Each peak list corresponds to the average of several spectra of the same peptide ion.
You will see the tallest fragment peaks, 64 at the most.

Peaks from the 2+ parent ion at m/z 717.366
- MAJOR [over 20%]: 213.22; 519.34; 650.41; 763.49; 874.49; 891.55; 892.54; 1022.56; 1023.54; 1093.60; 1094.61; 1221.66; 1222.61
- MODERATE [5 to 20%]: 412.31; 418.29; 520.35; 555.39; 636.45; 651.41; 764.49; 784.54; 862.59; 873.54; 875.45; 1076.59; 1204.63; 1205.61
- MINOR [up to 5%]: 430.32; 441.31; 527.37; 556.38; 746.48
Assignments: 213.22 (b2), 412.31 (b4), 418.29 (y3), 519.34 (y4), 520.35 (y4 iso1), 650.41 (y5), 651.41 (y5 iso1), 746.48 (y6-NH3), 763.49 (y6), 764.49 (y6 iso1), 784.54 (b7), 873.54 (y7-H2O), 874.49 (y7-NH3), 875.45 (y7-NH3 iso1), 891.55 (y7), 892.54 (y7 iso1), 1022.56 (y8), 1023.54 (y8 iso1), 1076.59 (y9-NH3), 1093.60 (y9), 1094.61 (y9 iso1), 1204.63 (y10-NH3), 1205.61 (y10-NH3 iso1), 1221.66 (y10), 1222.61 (y10 iso1)
Possible sequences: {"VLQAMQLMTENR": 0.99}
Modified residues: none
Chemical formula: C59H104N18O19S2
Theoretical neutral mass: 1432.7167 Da

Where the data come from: The material is from Zea mays. Fragmentation by HCD. The fragment scans are low resolution (about ±0.5 m/z).